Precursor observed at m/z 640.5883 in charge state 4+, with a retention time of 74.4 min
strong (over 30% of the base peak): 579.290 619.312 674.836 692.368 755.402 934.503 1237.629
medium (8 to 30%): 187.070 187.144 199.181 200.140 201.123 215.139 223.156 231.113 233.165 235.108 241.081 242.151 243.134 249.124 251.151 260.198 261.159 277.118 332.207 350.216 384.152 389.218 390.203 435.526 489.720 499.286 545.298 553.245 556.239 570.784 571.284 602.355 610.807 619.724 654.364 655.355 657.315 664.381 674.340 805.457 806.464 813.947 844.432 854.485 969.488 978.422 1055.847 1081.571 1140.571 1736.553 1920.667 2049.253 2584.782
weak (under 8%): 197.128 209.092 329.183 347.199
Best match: HIVNDILEFLQPGNDVTHEQLK, 0.99
Mods: none
Elemental formula: C114H179N31O36
Theoretical neutral mass: 2558.3129 Da
Explained intensity: 76%
Bond coverage: 14 of 21
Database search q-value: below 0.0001
Precursor neutral mass: 2558.324 Da
Stretches of unproven order: H1-I2, N4-D5, L10-Q11, G13-N14, H18-Q20, L21-K22
Identified fragments: 201.12 int VT | 215.14 int LE-CO | 223.16 a2 | 233.17 int FL-CO | 242.15 int LQ | 243.13 int LE | 249.12 int EF-CO | 251.15 b2 | 260.20 y2 | 261.16 int FL | 277.12 int EF | 332.21 b3-H2O | 350.22 b3 | 384.15 int PGND | 389.22 int FLQ | 390.20 int LEF | 499.29 y4-H2O | 570.78 y10++ | 571.28 y10++ M+1 | 579.29 b5 | 610.81 y11-NH3++ | 619.31 y11++ | 654.36 y5 | 664.38 a6 | 674.34 y12-H2O++ | 674.84 y12-NH3++ | 692.37 b6 | 755.40 y6 | 805.46 b7 | 844.43 b15-H2O++ | 854.49 y7 | 934.50 b8 | 969.49 y8 | 1081.57 b9 | 1140.57 y10 | 1237.63 y11

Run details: Enzymatic digestion was performed using trypsin. Note that fragmentation was by HCD.